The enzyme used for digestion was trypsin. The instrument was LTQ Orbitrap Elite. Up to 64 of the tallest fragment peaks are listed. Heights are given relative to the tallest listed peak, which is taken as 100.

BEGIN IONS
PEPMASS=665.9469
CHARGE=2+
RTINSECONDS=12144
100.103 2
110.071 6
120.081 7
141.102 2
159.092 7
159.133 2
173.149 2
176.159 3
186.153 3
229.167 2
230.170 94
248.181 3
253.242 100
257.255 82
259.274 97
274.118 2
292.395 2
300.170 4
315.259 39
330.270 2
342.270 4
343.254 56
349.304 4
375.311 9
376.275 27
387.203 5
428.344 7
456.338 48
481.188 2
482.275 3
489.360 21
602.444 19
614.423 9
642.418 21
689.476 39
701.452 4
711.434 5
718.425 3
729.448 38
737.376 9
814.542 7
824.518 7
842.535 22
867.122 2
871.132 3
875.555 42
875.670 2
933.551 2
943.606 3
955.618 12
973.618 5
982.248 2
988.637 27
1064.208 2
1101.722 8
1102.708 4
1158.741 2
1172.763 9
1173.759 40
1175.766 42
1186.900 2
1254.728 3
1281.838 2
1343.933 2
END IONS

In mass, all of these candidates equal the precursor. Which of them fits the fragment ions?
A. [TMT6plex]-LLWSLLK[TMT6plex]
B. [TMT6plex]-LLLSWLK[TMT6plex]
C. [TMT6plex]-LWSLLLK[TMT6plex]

Answer: A
The number of matched b and y ions is 12 for A, 8 for B and 8 for C.

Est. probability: 0.99
What each peak is: 159.092 is immonium W, 230.170 is intact tag, 274.118 is int WS, 300.170 is int LW, 315.259 is a1, 343.254 is b1, 376.275 is y1, 387.203 is int LWS, 428.344 is a2, 456.338 is b2, 489.360 is y2, 602.444 is y3, 614.423 is a3, 642.418 is b3, 689.476 is y4, 701.452 is a4, 711.434 is b4-H2O, 729.448 is b4, 814.542 is a5, 824.518 is b5-H2O, 842.535 is b5, 875.555 is y5, 955.618 is b6, 988.637 is y6